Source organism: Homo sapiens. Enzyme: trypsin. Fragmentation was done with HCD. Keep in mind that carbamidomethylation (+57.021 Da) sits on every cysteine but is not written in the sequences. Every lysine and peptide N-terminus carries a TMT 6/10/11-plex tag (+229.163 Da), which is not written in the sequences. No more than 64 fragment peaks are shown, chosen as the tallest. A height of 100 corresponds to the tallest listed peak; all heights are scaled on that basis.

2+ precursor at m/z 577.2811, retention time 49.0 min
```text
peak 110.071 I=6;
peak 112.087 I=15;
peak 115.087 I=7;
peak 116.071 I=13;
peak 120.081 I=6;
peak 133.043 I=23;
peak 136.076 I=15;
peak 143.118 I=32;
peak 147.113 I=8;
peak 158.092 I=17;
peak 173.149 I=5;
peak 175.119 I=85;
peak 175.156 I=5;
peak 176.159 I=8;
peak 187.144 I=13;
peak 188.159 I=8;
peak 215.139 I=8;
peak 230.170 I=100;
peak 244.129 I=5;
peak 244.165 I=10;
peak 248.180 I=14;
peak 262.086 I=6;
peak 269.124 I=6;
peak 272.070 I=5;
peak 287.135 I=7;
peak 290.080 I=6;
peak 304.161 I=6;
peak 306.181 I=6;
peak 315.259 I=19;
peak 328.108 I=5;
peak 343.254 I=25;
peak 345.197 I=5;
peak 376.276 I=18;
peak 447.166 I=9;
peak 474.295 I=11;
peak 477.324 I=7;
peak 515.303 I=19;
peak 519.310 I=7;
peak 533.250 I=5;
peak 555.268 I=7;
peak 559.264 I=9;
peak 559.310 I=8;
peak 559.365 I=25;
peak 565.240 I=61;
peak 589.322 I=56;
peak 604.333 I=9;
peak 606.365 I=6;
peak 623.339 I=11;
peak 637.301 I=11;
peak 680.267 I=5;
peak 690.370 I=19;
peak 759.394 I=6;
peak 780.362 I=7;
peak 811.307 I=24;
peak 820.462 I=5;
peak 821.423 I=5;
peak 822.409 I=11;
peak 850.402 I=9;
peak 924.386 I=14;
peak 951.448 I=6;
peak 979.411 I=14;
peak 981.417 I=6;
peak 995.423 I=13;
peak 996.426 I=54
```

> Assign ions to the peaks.
- 112.09: immonium R-17
- 133.04: immonium C(cam)
- 158.09: y1-17
- 175.12: y1
- 230.17: intact tag
- 287.14: y2-17
- 304.16: y2
- 315.26: a1
- 343.25: b1
- 447.17: y3-17
- 474.30: b2
- 565.24: y4
- 589.32: b3
- 680.27: y5
- 690.37: b4
- 811.31: y6
- 822.41: a5
- 850.40: b5

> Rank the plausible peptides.
IMDTCER [near certain]